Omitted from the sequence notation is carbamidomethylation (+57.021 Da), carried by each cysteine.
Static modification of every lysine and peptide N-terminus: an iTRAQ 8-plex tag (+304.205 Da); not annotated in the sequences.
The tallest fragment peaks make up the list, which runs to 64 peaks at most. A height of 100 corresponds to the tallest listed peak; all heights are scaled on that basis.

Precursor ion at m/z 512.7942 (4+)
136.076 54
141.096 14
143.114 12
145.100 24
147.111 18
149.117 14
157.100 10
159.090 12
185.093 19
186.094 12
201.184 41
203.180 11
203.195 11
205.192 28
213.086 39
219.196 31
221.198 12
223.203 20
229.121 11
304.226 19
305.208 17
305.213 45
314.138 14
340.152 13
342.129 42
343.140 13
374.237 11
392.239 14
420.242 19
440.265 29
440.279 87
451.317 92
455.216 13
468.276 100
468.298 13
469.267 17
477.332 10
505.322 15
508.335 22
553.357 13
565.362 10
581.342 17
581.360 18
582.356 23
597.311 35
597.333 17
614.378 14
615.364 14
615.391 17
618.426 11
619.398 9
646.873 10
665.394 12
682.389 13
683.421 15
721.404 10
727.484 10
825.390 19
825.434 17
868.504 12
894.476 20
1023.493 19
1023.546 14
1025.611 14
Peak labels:
  451.317 y1 +K
  614.378 y2 +Y
  1025.611 y6
  468.276 b1 +Y
  581.360 b2 +I
  894.476 b5 +TPD
  1023.546 b6 +E
  440.279 a1
  553.357 a2
  342.129 internal PDE
  136.076 imm. Y
  305.213 cleaved tag
Top candidate: YITPDELANLYK
ID confidence: confident
Molecular formula: C81[13C]14H150N20[15N]2O27
Monoisotopic mass: 2047.1451 Da
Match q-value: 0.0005
Protein's organism: Felis catus
Observed mass: 2047.148 Da
Order taken from the database: T3-D5, L7-L10

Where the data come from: This one is from Felis catus. The sample: time: 7 days post-infection. Digest: trypsin. Spectra were acquired on TripleTOF 5600.